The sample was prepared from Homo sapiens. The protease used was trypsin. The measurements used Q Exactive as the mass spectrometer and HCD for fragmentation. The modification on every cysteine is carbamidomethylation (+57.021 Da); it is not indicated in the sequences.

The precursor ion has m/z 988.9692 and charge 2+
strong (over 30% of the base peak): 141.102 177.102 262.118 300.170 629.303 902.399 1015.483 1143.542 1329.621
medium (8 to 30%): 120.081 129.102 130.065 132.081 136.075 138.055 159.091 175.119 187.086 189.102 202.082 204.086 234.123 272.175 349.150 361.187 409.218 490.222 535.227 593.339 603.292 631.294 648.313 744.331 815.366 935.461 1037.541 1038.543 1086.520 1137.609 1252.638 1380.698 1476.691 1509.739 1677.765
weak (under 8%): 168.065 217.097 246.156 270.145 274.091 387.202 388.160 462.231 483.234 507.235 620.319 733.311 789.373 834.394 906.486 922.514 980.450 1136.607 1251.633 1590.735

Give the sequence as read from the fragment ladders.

With m/z 988.9692 and charge 2+, the precursor has a neutral mass of 1975.924 Da.

y series from the C-terminal end, starting value H2O + H+ (19.018):
y1 175.119: +156.101 = R
y2 246.156: +71.037 = A
y3 409.218: +163.062 = Y
y5 629.303: +220.085 = maybe G + Y; order not shown
y6 744.331: +115.028 = D
y7 815.366: +71.035 = A
y8 902.399: +87.033 = S
y9 1015.483: +113.084 = L/I
y10 1086.520: +71.037 = A
y11 1143.542: +57.022 = G
y12 1329.621: +186.079 = W
y13 1476.691: +147.070 = F
y14 1590.735: +114.044 = N
y15 1677.765: +87.030 = S
From the last y ion to the intact peptide (MH+): 299.17 = maybe L/I + W; order not shown

b series, read from the N-terminus, beginning at a proton (1.007):
b2 300.170: +299.163 = maybe L/I + W; order not shown
b3 387.202: +87.032 = S
b5 648.313: +261.111 = maybe F + N; order not shown
b6 834.394: +186.081 = W

So far the sequence reads [gap 299.163]SNFWGALSAD[gap 220.085]YAR, with masses in place of the unread parts. Leu and Ile weigh the same, so both are written L.

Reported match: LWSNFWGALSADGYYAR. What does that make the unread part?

The gap of 299.163 is LW, calculated 299.163.
The gap of 220.085 is GY, calculated 220.085.
Total: 1975.922 Da calculated, 1975.924 Da from the precursor.

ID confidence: 99%
What each peak is:
y1 175.119
y2 246.156
y3 409.218
y5 629.303
y6 744.331
y7 815.366
y8 902.399
y9 1015.483
y10 1086.520
y11 1143.542
y12 1329.621
y13 1476.691
y14 1590.735
y15 1677.765
b2 300.170
b3 387.202
b5 648.313
b6 834.394
b4-H2O 483.234
a2 272.175
a5 620.319
prec-NH3^2 980.450
int(SN) 202.082
int(NF-CO) 234.123
int(NF) 262.118
int(SNF) 349.150
int(WSN) 388.160
int(WSNF) 535.227
imm F 120.081
imm Y 136.075
imm W 159.091